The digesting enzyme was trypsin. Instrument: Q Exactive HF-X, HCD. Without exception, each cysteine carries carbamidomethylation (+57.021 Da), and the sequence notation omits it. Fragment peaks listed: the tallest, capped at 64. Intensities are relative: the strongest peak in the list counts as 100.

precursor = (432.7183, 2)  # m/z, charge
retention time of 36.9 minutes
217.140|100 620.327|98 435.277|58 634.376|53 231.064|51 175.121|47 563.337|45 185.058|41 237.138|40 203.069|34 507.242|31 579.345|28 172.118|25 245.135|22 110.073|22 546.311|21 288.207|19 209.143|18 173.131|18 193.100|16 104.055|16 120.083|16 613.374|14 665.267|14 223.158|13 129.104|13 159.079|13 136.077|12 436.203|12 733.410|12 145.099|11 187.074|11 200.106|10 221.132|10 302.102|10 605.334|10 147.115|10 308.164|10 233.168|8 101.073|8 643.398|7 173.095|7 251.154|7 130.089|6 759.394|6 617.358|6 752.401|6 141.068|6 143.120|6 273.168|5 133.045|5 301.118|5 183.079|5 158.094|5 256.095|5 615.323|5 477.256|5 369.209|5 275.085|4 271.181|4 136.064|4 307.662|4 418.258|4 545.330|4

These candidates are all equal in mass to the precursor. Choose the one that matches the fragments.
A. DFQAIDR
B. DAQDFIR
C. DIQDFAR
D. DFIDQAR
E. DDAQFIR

Selected: E, DDAQFIR. Count of matched b and y ions: 1 for A, 4 for B, 1 for C, 1 for D and 7 for E.

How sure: firm
Peaks accounted for: 435.277 = y3, 634.376 = y5, 231.064 = b2, 175.121 = y1, 563.337 = y4, 203.069 = a2, 546.311 = y4-NH3, 288.207 = y2, 120.083 = F immonium, 302.102 = b3, 101.073 = Q immonium, 158.094 = y1-NH3, 271.181 = y2-NH3, 545.330 = y4-H2O
Another precursor seems to contribute: MILATCR (2+, m/z 432.73): 245.135 = b2, 436.203 = y3, 507.242 = y4, 620.327 = y5, 733.410 = y6